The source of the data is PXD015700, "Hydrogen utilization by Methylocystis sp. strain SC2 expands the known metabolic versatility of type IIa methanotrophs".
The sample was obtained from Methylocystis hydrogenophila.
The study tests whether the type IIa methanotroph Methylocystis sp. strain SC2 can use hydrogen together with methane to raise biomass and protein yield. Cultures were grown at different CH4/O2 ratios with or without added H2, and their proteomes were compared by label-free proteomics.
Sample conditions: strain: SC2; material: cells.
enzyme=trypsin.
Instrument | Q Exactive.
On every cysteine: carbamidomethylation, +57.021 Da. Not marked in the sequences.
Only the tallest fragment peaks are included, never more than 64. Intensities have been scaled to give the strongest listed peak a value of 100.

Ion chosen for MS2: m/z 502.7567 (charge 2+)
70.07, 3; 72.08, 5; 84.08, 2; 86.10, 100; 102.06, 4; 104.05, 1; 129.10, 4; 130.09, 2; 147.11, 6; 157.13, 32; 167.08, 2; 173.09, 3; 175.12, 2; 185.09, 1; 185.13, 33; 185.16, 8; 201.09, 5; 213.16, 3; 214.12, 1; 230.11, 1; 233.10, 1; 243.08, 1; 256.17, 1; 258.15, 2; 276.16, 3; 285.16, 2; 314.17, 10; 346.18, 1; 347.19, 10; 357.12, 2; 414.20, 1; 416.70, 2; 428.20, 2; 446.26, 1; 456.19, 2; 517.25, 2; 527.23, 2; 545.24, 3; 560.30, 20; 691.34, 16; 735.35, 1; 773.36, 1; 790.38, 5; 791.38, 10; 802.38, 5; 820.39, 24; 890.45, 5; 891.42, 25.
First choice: IAEMGGVAEK
Confidence: 99%
PTMs: none
Precursor mass error: -2.0 ppm
Bonds covered: 8 of 9
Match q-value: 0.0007
Protein match: Phosphate-specific transport system accessory protein PhoU (phoU, A0A3G8M7Y2)
Precursor neutral mass: 1003.499 Da
Order not shown by the fragments: none
Interpreted peaks:
70.07, 3 = ?; 72.08, 5 = V immonium; 84.08, 2 = K-17 immonium; 86.10, 100 = L/I immonium; 102.06, 4 = E immonium; 104.05, 1 = M immonium; 129.10, 4 = y1-18; 130.09, 2 = y1-17; 147.11, 6 = y1; 157.13, 32 = a2; 167.08, 2 = ?; 173.09, 3 = int(AE-28); 175.12, 2 = ?; 185.09, 1 = ?; 185.13, 33 = b2; 185.16, 8 = ?; 201.09, 5 = int(AE); 213.16, 3 = ?; 214.12, 1 = int(GGV); 230.11, 1 = ?; 233.10, 1 = ?; 243.08, 1 = ?; 256.17, 1 = ?; 258.15, 2 = y2-18; 276.16, 3 = y2; 285.16, 2 = int(GGVA); 314.17, 10 = b3; 346.18, 1 = y7(2+); 347.19, 10 = y3; 357.12, 2 = ?; 414.20, 1 = ?; 416.70, 2 = ?; 428.20, 2 = ?; 446.26, 1 = y4; 456.19, 2 = ?; 517.25, 2 = ?; 527.23, 2 = ?; 545.24, 3 = ?; 560.30, 20 = y6; 691.34, 16 = y7; 735.35, 1 = ?; 773.36, 1 = ?; 790.38, 5 = ?; 791.38, 10 = ?; 802.38, 5 = y8-18; 820.39, 24 = y8; 890.45, 5 = ?; 891.42, 25 = y9.